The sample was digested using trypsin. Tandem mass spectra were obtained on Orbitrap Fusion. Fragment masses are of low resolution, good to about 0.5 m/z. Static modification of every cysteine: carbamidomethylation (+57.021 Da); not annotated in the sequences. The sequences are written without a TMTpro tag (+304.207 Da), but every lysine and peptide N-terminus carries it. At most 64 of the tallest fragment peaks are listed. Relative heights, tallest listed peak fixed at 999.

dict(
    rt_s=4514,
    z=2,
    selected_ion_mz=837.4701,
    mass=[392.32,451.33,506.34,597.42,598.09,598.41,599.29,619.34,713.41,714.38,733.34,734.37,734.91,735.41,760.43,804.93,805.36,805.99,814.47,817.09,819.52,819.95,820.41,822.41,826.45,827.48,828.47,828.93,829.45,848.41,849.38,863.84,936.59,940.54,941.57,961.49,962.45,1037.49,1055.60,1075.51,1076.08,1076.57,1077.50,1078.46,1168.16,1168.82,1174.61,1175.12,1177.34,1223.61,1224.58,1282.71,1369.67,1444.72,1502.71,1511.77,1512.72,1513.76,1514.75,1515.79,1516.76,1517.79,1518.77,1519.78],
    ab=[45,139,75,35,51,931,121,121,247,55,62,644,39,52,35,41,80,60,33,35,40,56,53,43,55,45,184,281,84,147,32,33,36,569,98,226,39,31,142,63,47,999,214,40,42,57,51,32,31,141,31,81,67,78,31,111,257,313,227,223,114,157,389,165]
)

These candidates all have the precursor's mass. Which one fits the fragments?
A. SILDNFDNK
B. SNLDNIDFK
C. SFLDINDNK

The answer is B.

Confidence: 99%
Annotation: b(1) at 392.32; y(1) at 451.33; b(2) at 506.34; y(2) at 598.41; y(2) isotope at 599.29; b(3) at 619.34; y(3) at 713.41; y(3) isotope at 714.38; b(4) at 734.37; a(5) at 820.41; y(4) at 826.45; precursor-H2O++ at 828.47; b(5) at 848.41; b(5) isotope at 849.38; y(5) at 940.54; y(5) isotope at 941.57; b(6) at 961.49; b(6) isotope at 962.45; y(6)-H2O at 1037.49; y(6) at 1055.60; b(7) at 1076.57; b(7) isotope at 1077.50; b(8) at 1223.61; b(8) isotope at 1224.58; y(8) at 1282.71